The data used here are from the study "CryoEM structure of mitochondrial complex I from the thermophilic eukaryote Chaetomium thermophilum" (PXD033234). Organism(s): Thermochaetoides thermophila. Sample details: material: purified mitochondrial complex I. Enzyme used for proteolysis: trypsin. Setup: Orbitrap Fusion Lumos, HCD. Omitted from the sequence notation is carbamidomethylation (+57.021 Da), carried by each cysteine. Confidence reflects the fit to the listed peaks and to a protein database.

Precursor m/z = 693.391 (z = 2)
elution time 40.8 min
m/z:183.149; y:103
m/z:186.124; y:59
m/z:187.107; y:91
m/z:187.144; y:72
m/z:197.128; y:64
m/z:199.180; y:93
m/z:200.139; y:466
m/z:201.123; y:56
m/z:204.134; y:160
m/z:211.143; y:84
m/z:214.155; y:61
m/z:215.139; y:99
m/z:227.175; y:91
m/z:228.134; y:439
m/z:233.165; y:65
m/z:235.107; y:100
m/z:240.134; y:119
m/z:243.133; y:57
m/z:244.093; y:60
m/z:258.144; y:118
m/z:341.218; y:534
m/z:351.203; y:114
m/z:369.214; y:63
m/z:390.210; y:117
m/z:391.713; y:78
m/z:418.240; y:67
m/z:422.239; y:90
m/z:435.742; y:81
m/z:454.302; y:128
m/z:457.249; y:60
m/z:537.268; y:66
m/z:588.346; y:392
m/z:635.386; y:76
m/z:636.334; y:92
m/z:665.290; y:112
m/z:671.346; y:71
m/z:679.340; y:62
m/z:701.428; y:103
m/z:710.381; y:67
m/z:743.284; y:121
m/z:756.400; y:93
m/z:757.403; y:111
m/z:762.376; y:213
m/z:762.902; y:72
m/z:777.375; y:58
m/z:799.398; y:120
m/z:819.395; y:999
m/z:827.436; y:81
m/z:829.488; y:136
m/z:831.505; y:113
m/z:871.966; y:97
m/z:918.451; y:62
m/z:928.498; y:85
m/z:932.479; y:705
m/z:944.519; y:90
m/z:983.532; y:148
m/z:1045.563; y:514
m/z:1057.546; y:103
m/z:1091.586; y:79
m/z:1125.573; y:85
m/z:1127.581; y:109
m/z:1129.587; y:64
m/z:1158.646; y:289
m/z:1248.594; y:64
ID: NIILLGGTVDSQR
Certainty: 0.99
Lower-ranked matches: none
Mods: none
Elemental formula: C59H104N18O20
Share of listed intensity explained: 52%
Backbone bonds with an ion: 6 of 12
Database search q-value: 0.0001
Source protein: Putative motor protein (CTHT_0010980, G0S0R6)
Position in protein: 49-61
Taxon: Chaetomium thermophilum
Fragment matches: 199.180 (internal II-28), 200.139 (a2), 201.123 (internal TV), 227.175 (internal II), 228.134 (b2), 240.134 (internal GTV-18), 258.144 (internal GTV), 341.218 (b3), 390.210 (y3), 454.302 (b4), 762.376 (y7), 819.395 (y8), 932.479 (y9), 1045.563 (y10), 1158.646 (y11)